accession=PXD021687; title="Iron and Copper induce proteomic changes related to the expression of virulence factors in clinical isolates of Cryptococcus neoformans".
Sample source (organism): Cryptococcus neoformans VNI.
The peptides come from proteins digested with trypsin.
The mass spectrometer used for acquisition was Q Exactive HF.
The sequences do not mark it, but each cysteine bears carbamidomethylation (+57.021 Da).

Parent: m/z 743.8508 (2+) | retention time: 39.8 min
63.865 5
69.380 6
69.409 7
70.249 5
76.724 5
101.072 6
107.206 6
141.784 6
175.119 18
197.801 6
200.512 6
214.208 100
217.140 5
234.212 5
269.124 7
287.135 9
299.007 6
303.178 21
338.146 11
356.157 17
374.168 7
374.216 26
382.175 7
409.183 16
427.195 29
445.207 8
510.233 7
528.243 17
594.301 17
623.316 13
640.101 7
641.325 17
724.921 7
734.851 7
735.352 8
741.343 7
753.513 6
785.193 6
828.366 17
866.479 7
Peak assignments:
  175.119 y1 +R
  303.178 y3 +GA
  374.216 y4 +A
  594.301 y6 +GY
  741.343 y7 +M[Oxidation]
  828.366 y8 +S
  287.135 b4
  374.168 b5 +S
  445.207 b6 +A
  269.124 b4-18
  356.157 b5-18
  427.195 b6-18
  528.243 b7-18
  641.325 b8-18
  101.072 a2
  734.851 p-18^2+
  735.352 p-18^2+ iso1
Proposed peptides:
1. AGTGSATLSM[Oxidation]GYAGAR (0.99)
Chemical formula: C60H99N19O23S
Intensity explained: 48%
Backbone bonds with an ion: 9 of 15
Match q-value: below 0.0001
Species: Cryptococcus neoformans
Residues the ladder does not order: A1-G4, T7-L8, G11-Y12, G14-A15